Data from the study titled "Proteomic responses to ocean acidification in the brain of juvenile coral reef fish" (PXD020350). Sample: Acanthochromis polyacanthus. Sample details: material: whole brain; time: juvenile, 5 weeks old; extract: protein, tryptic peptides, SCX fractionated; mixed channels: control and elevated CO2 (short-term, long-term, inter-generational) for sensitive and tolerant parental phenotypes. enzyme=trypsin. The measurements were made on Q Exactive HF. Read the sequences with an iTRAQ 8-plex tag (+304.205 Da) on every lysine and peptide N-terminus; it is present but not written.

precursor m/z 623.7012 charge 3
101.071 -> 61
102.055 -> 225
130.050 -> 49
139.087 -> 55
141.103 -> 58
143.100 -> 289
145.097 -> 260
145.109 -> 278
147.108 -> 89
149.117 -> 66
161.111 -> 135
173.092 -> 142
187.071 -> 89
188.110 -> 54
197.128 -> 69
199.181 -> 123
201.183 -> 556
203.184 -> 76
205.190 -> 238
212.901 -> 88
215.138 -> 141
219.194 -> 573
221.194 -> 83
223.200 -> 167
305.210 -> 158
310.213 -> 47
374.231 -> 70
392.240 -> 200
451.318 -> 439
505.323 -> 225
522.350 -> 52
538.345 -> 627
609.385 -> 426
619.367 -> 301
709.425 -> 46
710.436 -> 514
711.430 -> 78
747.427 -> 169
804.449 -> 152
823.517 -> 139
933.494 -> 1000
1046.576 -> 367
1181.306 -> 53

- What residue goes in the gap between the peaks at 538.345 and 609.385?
  The gap is 71.040, which matches alanine (A), residue mass 71.037.

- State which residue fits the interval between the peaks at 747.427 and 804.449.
  Gap of 57.022 observed, consistent with residue mass 57.021 for glycine (G).

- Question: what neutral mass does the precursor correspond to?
  Result 1868.082 Da; calc: (m/z − 1.00728) × 3.

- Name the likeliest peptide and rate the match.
  SLNQGELITASK - 0.99

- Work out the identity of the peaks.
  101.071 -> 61 Q immonium
102.055 -> 225 E immonium
130.050 -> 49 unknown
139.087 -> 55 unknown
141.103 -> 58 unknown
143.100 -> 289 unknown
145.097 -> 260 internal TA-CO
145.109 -> 278 unknown
147.108 -> 89 unknown
149.117 -> 66 unknown
161.111 -> 135 unknown
173.092 -> 142 internal TA
187.071 -> 89 internal GE
188.110 -> 54 unknown
197.128 -> 69 internal IT-H2O
199.181 -> 123 unknown
201.183 -> 556 unknown
203.184 -> 76 unknown
205.190 -> 238 unknown
212.901 -> 88 unknown
215.138 -> 141 internal IT
219.194 -> 573 unknown
221.194 -> 83 unknown
223.200 -> 167 unknown
305.210 -> 158 whole tag
310.213 -> 47 unknown
374.231 -> 70 unknown
392.240 -> 200 b1
451.318 -> 439 y1
505.323 -> 225 b2
522.350 -> 52 unknown
538.345 -> 627 y2
609.385 -> 426 y3
619.367 -> 301 b3
709.425 -> 46 unknown
710.436 -> 514 y4
711.430 -> 78 unknown
747.427 -> 169 b4
804.449 -> 152 b5
823.517 -> 139 y5
933.494 -> 1000 b6
1046.576 -> 367 b7
1181.306 -> 53 unknown